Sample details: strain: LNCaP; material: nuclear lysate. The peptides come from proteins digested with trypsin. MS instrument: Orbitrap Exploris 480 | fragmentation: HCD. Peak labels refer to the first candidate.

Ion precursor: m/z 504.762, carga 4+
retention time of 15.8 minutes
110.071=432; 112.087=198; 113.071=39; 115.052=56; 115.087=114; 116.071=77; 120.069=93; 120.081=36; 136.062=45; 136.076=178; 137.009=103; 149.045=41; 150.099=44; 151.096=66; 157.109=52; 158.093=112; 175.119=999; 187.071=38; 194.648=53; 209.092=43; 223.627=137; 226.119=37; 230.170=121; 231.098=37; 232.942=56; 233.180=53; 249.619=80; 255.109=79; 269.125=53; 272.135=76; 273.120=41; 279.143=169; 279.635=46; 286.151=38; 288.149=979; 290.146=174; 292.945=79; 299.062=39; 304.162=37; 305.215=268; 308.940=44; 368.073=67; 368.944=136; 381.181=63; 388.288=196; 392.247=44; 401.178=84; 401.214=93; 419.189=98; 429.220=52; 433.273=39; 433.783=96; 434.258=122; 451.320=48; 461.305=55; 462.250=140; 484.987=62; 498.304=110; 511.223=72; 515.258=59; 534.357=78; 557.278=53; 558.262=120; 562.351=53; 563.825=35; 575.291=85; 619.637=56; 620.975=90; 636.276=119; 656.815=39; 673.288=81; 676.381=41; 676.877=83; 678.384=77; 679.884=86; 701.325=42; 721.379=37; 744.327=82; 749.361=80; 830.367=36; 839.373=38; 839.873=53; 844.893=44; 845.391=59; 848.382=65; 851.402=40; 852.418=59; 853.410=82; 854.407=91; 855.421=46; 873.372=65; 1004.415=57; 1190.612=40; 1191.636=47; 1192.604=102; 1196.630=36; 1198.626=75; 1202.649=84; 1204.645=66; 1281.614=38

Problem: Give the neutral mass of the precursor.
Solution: Evaluating 4 × (m/z − 1.00728) gives 2015.019 Da.

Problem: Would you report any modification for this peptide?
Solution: Yep: a TMTpro tag on the N-terminus and a TMTpro tag on K2.

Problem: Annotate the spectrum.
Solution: y1+ = 175.119 | y2+ = 290.146 | y3++ = 223.627 | y4+ = 575.291 | y4++ = 288.149 | y6++ = 381.181 | y8++ = 511.223 | b1+ = 434.258 | b2++ = 433.783 | b3++ = 498.304 | b4++ = 563.825 | b7++ = 721.379 | y1-H2O+ = 157.109 | y1-NH3+ = 158.093 | y2-H2O+ = 272.135 | y2-NH3+ = 273.120 | y3-NH3+ = 429.220 | y4-H2O+ = 557.278 | y4-NH3+ = 558.262 | y4-H2O++ = 279.143 | y4-NH3++ = 279.635 | y5-NH3+ = 673.288 | y6-NH3+ = 744.327 | y7-NH3+ = 873.372 | y8-NH3+ = 1004.415 | int AD = 187.071 | int ER = 286.151 | int DER = 401.178 | int K[TMTpro]E-CO = 534.357 | int K[TMTpro]E = 562.351 | immonium R-NH3 = 112.087 | cleaved tag = 305.215

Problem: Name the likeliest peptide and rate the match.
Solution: [TMTpro]-EK[TMTpro]EMEADERDR
Certainty: 99%

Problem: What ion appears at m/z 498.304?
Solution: For m/z 498.304, the assignment is b3++: the first 3 residues (EKE), charge 2+.